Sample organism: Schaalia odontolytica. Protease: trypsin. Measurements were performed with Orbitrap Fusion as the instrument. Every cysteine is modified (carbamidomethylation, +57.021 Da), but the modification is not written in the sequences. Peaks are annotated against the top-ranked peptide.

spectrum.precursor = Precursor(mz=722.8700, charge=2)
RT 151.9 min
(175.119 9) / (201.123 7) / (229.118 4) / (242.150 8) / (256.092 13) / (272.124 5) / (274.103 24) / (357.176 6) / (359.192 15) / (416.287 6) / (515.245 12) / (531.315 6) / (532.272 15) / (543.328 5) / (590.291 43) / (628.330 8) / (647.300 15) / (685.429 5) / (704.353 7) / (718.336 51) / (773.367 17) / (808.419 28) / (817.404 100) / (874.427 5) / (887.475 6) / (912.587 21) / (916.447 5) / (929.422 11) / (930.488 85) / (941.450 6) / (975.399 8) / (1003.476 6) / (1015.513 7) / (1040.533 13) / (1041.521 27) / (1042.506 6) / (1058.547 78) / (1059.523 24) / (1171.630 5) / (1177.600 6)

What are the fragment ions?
{"y1 +R": 175.119, "y4 +EID": 532.272, "y5 +D": 647.300, "y6 +A": 718.336, "y7 +V": 817.404, "y8 +I": 930.488, "y9 +Q": 1058.547, "y10 +I": 1171.630, "b3 +ASD": 274.103, "b5 +IQ": 515.245, "b6 +I": 628.330, "b10": 1042.506, "y9-H2O": 1040.533, "y9-NH3": 1041.521, "b3-H2O": 256.092, "internal DI-CO": 201.123, "internal DI": 229.118, "internal IQ": 242.150, "internal DIQ": 357.176}

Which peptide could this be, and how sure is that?
ASDIQIVADEIDR
How sure: very high, 99%

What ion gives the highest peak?
m/z 817.404 represents y7, namely the last 7 residues (VADEIDR), charge 1+.

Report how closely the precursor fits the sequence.
The computed m/z is 722.8675; the error is therefore +3.4 ppm.